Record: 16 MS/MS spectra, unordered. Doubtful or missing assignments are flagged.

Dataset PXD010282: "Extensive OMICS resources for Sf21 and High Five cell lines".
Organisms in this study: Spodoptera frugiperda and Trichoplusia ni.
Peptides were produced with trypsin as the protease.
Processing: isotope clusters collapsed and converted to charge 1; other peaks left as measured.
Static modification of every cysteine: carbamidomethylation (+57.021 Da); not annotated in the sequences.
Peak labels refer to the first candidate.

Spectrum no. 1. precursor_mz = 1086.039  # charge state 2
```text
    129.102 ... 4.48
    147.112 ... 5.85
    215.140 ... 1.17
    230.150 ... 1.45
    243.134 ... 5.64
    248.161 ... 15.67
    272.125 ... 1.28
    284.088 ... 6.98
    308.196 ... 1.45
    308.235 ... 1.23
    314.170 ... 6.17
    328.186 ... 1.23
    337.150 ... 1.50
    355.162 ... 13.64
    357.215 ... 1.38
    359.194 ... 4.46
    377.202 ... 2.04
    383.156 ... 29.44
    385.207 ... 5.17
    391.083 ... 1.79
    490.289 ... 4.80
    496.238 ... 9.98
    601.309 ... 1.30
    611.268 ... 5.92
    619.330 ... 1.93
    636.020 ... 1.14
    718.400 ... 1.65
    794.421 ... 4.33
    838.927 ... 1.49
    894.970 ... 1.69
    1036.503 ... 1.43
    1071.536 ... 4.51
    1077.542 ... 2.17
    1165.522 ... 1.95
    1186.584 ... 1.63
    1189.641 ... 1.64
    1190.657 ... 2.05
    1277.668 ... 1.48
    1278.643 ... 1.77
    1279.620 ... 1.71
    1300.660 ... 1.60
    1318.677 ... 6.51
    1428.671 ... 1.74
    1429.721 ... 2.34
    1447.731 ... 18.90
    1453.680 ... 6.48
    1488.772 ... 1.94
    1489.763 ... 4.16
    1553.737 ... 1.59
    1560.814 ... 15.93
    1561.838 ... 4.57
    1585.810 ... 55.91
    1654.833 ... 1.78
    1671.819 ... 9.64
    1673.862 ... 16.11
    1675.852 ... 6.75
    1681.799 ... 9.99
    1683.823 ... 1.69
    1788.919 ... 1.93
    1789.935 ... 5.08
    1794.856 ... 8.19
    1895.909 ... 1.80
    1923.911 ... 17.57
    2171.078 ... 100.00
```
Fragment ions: 147.112 is y1 +K, 248.161 is y2 +T, 377.202 is y3 +E, 490.289 is y4 +L, 619.330 is y5 +E, 718.400 is y6 +V, 1189.641 is y10, 1318.677 is y11 +E, 1447.731 is y12 +E, 1560.814 is y13 +I, 1675.852 is y14 +D, 1788.919 is y15 +L, 894.970 is y15^2, 284.088 is b3 +EN(-nh3)G, 383.156 is b4 +V, 496.238 is b5 +L, 611.268 is b6 +D, 1453.680 is b13, 1681.799 is b15 +VE, 1794.856 is b16 +L, 1923.911 is b17 +E, 129.102 is y1-H2O, 230.150 is y2-H2O, 359.194 is y3-H2O, 601.309 is y5-H2O, 1300.660 is y11-H2O, 1429.721 is y12-H2O, 1165.522 is b11-NH3, 355.162 is a4, 1077.542 is parent-NH3^2, 2171.078 is parent, 215.140 is int IE-CO, 243.134 is int IE, 328.186 is int VLD, 385.207 is int GVLD
Assignment: EN(-nh3)GVLDIEETVRDVELETK, leaning, 70% / something else, doubtful, 30%

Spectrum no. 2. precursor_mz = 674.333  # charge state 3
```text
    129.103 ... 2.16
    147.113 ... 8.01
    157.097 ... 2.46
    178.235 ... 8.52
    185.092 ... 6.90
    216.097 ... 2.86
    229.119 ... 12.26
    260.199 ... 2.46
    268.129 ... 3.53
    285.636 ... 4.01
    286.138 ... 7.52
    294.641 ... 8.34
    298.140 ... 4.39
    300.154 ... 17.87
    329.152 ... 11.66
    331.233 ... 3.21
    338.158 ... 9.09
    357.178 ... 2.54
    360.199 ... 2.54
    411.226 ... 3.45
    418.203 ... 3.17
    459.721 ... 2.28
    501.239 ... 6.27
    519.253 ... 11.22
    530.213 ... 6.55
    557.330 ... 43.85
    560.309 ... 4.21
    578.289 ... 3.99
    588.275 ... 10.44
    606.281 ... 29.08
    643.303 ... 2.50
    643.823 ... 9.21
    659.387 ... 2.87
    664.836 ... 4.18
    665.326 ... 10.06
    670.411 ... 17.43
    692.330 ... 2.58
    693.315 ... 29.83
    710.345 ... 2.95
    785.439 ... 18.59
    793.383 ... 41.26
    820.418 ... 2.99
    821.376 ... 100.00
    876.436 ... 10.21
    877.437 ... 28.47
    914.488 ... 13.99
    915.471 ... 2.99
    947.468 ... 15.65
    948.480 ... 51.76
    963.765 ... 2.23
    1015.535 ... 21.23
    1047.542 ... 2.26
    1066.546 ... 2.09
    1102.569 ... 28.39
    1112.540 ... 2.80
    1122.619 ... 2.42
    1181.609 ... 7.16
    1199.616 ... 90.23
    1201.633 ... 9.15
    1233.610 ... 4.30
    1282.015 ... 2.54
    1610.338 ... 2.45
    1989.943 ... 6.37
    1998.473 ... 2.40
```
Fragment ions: 147.113 is y1 +K, 260.199 is y2 +I, 331.233 is y3 +A, 557.330 is y5 +PE, 670.411 is y6 +L, 785.439 is y7 +D, 914.488 is y8 +E, 1015.535 is y9 +T, 1102.569 is y10 +S, 1199.616 is y11 +P, 418.203 is b4, 519.253 is b5 +T, 606.281 is b6 +S, 693.315 is b7 +S, 821.376 is b8 +Q, 459.721 is b9^2 +P, 129.103 is y1-H2O, 1181.609 is y11-H2O, 793.383 is y15-NH3^2, 501.239 is b5-H2O, 588.275 is b6-H2O, 294.641 is b6-H2O^2, 338.158 is b7-H2O^2, 578.289 is a6, 665.326 is a7, 157.097 is int PS-CO, 185.092 is int PS, 216.097 is int SQ, 229.119 is int DL, 268.129 is int PST-H2O, 286.138 is int PST, 298.140 is int PEA, 411.226 is int LPEA, 530.213 is int PSTED
Assignment: RSSSTSSQPSTEDLPEAIK with an M+1 precursor, confident, 99%

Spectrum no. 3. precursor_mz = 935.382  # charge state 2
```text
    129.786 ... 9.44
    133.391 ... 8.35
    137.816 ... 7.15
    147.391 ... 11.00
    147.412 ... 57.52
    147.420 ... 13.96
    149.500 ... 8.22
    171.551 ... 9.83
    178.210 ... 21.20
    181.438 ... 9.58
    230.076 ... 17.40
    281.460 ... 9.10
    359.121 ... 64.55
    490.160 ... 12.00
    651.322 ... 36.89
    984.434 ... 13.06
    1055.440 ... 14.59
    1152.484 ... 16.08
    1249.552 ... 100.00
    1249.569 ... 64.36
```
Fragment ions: 651.322 is y5, 984.434 is y8 +MSN(deam), 1055.440 is y9 +A, 1249.569 is y11 +PP, 230.076 is b2 +ND, 359.121 is b3 +E, 490.160 is b4 +M
Assignment: NDEMMPPAMSN(deam)NYQAR, fairly confident, 85% / something else, doubtful, 15%

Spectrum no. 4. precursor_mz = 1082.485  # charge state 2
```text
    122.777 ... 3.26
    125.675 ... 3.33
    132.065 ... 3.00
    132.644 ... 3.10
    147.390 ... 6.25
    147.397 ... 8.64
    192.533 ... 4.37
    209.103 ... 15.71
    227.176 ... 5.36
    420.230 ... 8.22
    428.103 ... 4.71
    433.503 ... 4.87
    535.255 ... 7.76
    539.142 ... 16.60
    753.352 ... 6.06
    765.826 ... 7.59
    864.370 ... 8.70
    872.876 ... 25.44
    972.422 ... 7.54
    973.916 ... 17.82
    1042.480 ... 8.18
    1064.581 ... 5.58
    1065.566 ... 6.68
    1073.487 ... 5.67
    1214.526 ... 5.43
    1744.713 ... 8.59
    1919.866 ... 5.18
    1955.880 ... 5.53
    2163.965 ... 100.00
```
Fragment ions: 420.230 is y4, 535.255 is y5 +D, 1042.480 is y10, 1214.526 is y12 +GD, 1955.880 is y21, 209.103 is b2 +HA, 765.826 is b17^2, 1744.713 is b19 +VD, 872.876 is b19^2, 973.916 is b21^2 +MA, 1073.487 is parent-H2O^2, 2163.965 is parent
Assignment: HAGGSPSAGIDGDSGEIVDMAAK + a sodium ion in place of a proton (+21.982 Da) (site open), tentative, 40% / something else, tentative, 60%

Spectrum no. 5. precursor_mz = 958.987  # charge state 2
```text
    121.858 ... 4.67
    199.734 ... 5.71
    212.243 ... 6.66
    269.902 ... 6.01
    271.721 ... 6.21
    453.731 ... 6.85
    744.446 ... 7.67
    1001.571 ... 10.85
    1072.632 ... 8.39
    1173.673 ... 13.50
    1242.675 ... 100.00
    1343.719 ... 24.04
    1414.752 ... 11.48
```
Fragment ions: 744.446 is y8, 1001.571 is y11 +SAV, 1072.632 is y12 +A, 1173.673 is y13 +T, 1242.675 is y14 +S(-h2o), 1343.719 is y15 +T, 1414.752 is y16 +A
Assignment: SGEQTATS(-h2o)TASAVAGGATVLR, doubtful, 35% / something else, leaning, 65%

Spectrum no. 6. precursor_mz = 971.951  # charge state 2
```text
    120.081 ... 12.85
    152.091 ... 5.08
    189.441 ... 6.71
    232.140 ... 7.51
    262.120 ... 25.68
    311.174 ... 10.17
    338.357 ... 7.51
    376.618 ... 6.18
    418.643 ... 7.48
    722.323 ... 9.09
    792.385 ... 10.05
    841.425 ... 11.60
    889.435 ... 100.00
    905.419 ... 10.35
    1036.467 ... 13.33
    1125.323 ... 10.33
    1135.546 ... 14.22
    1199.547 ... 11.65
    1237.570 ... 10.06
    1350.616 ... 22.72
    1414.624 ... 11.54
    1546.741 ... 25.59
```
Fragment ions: 232.140 is y2 +GR, 792.385 is y7, 889.435 is y8 +P, 1036.467 is y9 +M(ox), 1199.547 is y10 +Y, 1414.624 is y12 +NT, 262.120 is b3 +GGF, 1546.741 is y14-CH4SO, 311.174 is int PVN, 722.323 is int PVNTYM(ox), 120.081 is imm F
Assignment: GGFAPVNTYM(ox)PPQGFMGR, fairly confident, 90%

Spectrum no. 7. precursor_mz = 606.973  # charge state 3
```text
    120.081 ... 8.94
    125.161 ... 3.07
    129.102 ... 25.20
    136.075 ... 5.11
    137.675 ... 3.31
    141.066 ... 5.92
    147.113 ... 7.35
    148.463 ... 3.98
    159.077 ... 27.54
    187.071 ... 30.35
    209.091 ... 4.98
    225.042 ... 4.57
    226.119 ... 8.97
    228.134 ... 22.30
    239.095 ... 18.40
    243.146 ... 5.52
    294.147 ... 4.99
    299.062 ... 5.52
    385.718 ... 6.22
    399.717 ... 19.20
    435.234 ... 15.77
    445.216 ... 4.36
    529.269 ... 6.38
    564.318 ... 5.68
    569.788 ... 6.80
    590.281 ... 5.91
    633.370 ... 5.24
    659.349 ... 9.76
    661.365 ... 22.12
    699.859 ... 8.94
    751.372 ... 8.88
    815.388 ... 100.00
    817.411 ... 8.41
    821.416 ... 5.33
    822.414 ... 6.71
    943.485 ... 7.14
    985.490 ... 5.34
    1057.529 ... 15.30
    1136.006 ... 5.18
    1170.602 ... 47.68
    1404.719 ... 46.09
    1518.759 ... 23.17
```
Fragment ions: 147.113 is y1 +K, 590.281 is y5, 815.388 is y7 +PQ, 943.485 is y8 +K, 1057.529 is y9 +N, 529.269 is y9^2, 1170.602 is y10 +L, 659.349 is y11^2 +F, 1404.719 is y12 +S, 1518.759 is y13 +N, 187.071 is b2 +GE, 129.102 is y1-H2O, 751.372 is y13-NH3^2, 159.077 is a2, 226.119 is int PQ, 228.134 is int LN, 243.146 is int NK, 120.081 is imm F
Assignment: GELNSFLNKPQVDNDK with an M+1 precursor, confident, 99%

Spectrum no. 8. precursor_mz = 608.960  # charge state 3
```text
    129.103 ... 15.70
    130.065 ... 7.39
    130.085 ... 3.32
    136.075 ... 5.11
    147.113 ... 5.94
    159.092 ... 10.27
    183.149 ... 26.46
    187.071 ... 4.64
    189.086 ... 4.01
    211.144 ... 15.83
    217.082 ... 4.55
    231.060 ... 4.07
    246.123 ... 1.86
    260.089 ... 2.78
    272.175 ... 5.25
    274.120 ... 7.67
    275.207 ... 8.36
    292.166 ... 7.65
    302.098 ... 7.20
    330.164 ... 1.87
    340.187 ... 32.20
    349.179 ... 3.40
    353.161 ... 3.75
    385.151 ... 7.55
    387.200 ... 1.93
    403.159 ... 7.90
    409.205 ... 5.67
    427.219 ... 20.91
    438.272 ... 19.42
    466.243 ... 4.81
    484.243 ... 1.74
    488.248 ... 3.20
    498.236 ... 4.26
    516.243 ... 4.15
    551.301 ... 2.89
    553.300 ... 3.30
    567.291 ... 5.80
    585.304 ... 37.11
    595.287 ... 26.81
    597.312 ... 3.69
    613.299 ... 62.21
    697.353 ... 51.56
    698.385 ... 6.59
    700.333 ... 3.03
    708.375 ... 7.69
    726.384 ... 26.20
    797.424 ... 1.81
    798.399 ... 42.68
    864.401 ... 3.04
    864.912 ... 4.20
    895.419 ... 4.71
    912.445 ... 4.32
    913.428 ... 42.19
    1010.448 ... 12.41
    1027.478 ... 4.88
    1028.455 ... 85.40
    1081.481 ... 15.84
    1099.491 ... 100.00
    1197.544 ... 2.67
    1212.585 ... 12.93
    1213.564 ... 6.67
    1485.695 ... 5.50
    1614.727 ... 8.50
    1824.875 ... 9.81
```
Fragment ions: 147.113 is y1 +K, 275.207 is y2 +K, 438.272 is y3 +Y, 553.300 is y4 +D, 697.353 is y6 +SG, 349.179 is y6^2, 798.399 is y7 +T, 913.428 is y8 +D, 1028.455 is y9 +D, 1099.491 is y10 +A, 1212.585 is y11 +I, 1485.695 is y13 +SW, 1614.727 is y14 +E, 864.401 is y15^2 +L, 211.144 is b2 +PL, 340.187 is b3 +E, 427.219 is b4 +S, 613.299 is b5 +W, 726.384 is b6 +I, 797.424 is b7 +A, 912.445 is b8 +D, 1027.478 is b9 +D, 129.103 is y1-H2O, 130.085 is y1-NH3, 895.419 is y8-H2O, 1010.448 is y9-H2O, 1081.481 is y10-H2O, 409.205 is b4-H2O, 595.287 is b5-H2O, 708.375 is b6-H2O, 1197.544 is b11-H2O, 183.149 is a2, 585.304 is a5, 698.385 is a6, 1824.875 is parent, 187.071 is int AD, 189.086 is int TS, 217.082 is int ES, 231.060 is int DD, 246.123 is int SW-CO, 260.089 is int SGD, 274.120 is int SW, 292.166 is int YK, 302.098 is int ADD, 330.164 is int LES, 385.151 is int ESW-H2O, 403.159 is int ESW, 516.243 is int LESW, 136.075 is imm Y, 159.092 is imm W
Assignment: PLESWIADDTSGDYKK, confident, 99%

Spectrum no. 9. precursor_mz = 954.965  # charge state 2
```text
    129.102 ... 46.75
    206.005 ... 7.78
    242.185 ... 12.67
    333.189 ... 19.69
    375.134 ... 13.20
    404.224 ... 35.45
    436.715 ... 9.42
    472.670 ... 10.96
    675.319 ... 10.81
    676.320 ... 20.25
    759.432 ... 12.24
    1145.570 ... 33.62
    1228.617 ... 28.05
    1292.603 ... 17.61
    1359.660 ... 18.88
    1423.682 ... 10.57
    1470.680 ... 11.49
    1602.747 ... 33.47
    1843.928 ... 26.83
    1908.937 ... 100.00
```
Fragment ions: 333.189 is y3 +GTR, 404.224 is y4 +A, 759.432 is y7 +ELI, 1145.570 is y10 +EQE, 1292.603 is y11 +M(ox), 1423.682 is y12 +M, 242.185 is b2 +LK, 1228.617 is y11-CH4SO, 1359.660 is y12-CH4SO, 1602.747 is y14-CH4SO, 375.134 is int DQM
Assignment: LKDQMM(ox)EQEELIAGTR with an M+1 precursor, leaning, 80% / LKDQM(ox)MEQEELIAGTR with an M+1 precursor, doubtful, 5%

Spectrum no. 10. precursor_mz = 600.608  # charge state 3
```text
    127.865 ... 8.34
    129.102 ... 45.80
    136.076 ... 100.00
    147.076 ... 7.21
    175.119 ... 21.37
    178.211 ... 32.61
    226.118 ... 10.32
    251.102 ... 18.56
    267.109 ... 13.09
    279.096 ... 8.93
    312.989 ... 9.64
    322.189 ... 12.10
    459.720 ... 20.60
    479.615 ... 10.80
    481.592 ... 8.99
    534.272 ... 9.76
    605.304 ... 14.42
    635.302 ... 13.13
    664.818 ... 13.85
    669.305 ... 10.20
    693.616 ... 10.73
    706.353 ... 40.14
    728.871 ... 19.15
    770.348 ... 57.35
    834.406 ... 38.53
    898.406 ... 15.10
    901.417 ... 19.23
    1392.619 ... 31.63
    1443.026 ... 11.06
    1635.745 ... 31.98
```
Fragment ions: 175.119 is y1 +R, 322.189 is y2 +F, 669.305 is y5 +AEM(ox), 770.348 is y6 +T, 898.406 is y7 +Q, 1392.619 is y11, 1635.745 is y13 +DK, 279.096 is b2 +YD, 635.302 is b5 +KLD, 901.417 is b7 +EH, 605.304 is y5-CH4SO, 706.353 is y6-CH4SO, 834.406 is y7-CH4SO, 251.102 is a2, 267.109 is int EH, 136.076 is imm Y
Assignment: YDKLDEHQTAEM(ox)FR with an M+1 precursor, confident, 99%

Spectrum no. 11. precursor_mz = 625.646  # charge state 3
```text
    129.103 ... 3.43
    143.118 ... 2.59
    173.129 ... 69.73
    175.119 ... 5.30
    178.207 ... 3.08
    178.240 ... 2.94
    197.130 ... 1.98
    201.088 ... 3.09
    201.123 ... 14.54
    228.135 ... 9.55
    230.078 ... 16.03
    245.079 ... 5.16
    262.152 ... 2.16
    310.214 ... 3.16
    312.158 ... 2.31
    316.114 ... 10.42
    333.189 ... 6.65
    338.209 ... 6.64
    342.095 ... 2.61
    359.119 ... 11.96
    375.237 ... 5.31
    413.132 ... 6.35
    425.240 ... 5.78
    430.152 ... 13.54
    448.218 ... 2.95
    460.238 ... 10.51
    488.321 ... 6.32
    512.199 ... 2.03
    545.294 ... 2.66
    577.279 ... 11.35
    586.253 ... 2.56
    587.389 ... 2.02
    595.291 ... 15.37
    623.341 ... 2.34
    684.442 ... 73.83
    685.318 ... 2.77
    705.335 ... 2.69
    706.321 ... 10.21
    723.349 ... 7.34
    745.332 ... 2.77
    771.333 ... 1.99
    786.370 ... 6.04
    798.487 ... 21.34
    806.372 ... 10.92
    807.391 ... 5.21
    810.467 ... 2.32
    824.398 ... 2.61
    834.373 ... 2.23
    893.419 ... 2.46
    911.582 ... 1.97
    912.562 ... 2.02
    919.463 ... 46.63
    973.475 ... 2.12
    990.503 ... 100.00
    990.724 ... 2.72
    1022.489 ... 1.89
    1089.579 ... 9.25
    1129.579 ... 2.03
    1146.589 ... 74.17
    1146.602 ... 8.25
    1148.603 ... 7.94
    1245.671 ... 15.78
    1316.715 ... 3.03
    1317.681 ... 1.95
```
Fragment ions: 175.119 is y1 +R, 333.189 is y3 +SA, 448.218 is y4 +D, 595.291 is y5 +F, 723.349 is y6 +Q, 806.372 is y7 +T(-h2o), 919.463 is y8 +L, 460.238 is y8^2, 990.503 is y9 +A, 1089.579 is y10 +V, 545.294 is y10^2, 1146.589 is y11 +G, 1245.671 is y12 +V, 623.341 is y12^2, 1316.715 is y13 +A, 201.123 is b2 +SL, 786.370 is b8, 577.279 is y5-H2O, 705.335 is y6-H2O, 706.321 is y6-NH3, 973.475 is y9-NH3, 1129.579 is y11-NH3, 173.129 is a2, 197.130 is int LT(-h2o), 201.088 is int EA, 228.135 is int LN, 230.078 is int ND, 245.079 is int DE, 316.114 is int DEA
Assignment: SLNDEAVGVALT(-h2o)QFDSAR, fairly confident, 85% / something else, doubtful, 15%

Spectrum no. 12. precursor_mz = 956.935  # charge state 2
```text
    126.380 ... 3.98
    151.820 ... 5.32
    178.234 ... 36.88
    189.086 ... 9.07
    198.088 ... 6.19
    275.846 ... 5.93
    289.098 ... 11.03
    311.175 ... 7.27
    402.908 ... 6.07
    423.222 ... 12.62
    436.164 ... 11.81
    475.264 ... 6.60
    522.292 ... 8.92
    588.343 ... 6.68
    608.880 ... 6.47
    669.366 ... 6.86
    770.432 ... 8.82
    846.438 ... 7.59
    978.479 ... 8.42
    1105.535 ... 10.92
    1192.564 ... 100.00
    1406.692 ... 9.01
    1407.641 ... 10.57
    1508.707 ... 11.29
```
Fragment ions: 475.264 is y4, 588.343 is y5 +I, 846.438 is y7 +EE, 1105.535 is y9 +QM, 1192.564 is y10 +S, 189.086 is a2
Assignment: SESTTDVSQMEEINVSR with an M+1 precursor, fairly confident, 90%

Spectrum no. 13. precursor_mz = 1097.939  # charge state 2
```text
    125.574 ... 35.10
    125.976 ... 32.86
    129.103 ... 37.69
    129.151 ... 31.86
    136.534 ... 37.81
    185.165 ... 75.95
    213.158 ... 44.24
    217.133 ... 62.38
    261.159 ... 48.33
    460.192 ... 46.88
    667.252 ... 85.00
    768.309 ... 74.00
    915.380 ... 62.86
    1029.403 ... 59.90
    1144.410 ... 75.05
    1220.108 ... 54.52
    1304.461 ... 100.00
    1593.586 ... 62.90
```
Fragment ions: 261.159 is y2 +NK, 667.252 is y5 +CDM, 768.309 is y6 +T, 915.380 is y7 +F, 1029.403 is y8 +N, 1304.461 is y10 +CD, 213.158 is b2 +VI, 129.103 is y1-H2O, 185.165 is a2
Assignment: VISGPFCECDNFTCDMNK with an M+1 precursor, fairly confident, 90%

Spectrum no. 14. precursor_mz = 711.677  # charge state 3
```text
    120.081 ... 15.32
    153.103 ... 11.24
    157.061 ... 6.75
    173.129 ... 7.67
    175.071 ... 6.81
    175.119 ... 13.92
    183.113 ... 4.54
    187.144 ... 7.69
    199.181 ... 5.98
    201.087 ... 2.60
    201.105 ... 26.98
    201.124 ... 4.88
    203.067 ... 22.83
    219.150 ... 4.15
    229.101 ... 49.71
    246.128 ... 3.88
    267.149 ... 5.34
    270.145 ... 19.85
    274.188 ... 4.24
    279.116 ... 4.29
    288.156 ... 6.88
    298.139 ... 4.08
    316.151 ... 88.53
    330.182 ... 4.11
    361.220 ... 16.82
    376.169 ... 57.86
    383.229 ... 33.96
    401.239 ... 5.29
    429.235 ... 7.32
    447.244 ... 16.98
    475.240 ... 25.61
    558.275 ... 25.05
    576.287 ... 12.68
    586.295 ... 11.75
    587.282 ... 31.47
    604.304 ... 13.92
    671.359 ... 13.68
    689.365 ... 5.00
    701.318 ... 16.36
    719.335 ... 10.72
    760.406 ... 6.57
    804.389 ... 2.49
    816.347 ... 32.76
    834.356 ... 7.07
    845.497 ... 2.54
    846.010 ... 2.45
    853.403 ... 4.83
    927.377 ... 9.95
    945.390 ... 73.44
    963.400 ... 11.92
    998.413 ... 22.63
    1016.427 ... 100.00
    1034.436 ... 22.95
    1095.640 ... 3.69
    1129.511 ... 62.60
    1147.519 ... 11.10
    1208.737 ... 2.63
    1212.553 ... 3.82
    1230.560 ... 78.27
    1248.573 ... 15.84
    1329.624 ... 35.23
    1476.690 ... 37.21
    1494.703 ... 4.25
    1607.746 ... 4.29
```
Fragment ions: no ion series assigned
Assignment: not identified

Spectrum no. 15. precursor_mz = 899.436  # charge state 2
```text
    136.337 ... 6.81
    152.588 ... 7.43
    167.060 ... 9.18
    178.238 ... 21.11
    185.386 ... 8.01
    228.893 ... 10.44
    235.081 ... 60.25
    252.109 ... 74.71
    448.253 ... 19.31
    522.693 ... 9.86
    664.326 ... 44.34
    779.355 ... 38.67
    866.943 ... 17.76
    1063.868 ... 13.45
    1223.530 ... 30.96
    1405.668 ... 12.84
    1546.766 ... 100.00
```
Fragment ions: 448.253 is y4, 664.326 is y6 +TD, 779.355 is y7 +N(deam), 1223.530 is y11, 1546.766 is y14 +PLL, 252.109 is b2 +NH, 235.081 is b2-NH3
Assignment: NHPLLTDLDN(deam)TDSVSR, fairly confident, 90%

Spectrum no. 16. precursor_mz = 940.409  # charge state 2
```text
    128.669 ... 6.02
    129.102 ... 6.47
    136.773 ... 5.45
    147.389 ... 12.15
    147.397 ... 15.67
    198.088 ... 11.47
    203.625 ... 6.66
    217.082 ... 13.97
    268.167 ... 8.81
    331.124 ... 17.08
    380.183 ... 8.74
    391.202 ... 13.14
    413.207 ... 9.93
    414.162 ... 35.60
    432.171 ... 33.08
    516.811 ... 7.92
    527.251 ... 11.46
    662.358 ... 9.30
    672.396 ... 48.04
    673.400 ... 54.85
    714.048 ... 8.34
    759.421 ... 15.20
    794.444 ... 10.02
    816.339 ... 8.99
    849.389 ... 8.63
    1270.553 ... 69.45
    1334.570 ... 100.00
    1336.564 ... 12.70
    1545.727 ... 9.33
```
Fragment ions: 391.202 is y3 +PM(ox)K, 1334.570 is y11, 217.082 is b2 +SE, 331.124 is b3 +N, 432.171 is b4 +T, 129.102 is y1-H2O, 1270.553 is y11-CH4SO, 414.162 is b4-H2O, 527.251 is b5-H2O
Assignment: SENTLPICDVDDEPM(ox)K with an M+1 precursor, fairly confident, 85% / SENTLPICDVDDEP(ox)MK with an M+1 precursor, doubtful, 5%